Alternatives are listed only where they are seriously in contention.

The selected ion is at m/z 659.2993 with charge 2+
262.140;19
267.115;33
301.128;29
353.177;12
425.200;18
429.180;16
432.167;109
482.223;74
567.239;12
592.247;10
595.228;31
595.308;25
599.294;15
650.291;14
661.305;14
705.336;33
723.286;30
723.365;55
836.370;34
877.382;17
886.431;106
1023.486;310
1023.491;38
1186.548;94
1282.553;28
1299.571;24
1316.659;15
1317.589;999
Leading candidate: MYHYQLGYDK 99%
Mods: none
Molecular formula: C61H84N14O17S
Precursor mass error: -1.4 ppm
Explained intensity: 77%
Bonds covered: 8 of 9
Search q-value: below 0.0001
Measured neutral mass: 1316.584 Da
Residues the ladder does not order: D9-K10
Peak labels: 262.140 (y2); 267.115 (a2); 353.177 (y6-H2O 2+); 425.200 (y3); 432.167 (b3); 482.223 (y4); 567.239 (a4); 592.247 (int(YHYQ)); 595.228 (b4); 595.308 (y5); 650.291 (parent-H2O 2+); 723.286 (b5); 723.365 (y6); 836.370 (b6); 886.431 (y7); 1023.491 (y8); 1186.548 (y9); 1317.589 (parent)

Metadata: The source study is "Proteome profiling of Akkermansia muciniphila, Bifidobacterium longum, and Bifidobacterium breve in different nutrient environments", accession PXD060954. This one is from Akkermansia muciniphila ATCC BAA-835. Recorded for this sample: strain: ATCC BAA-835; treatment: monoculture; medium: BHI base medium; material: cell pellet; time: 24 h. Protein cleavage by trypsin. Source instrument: timsTOF Pro.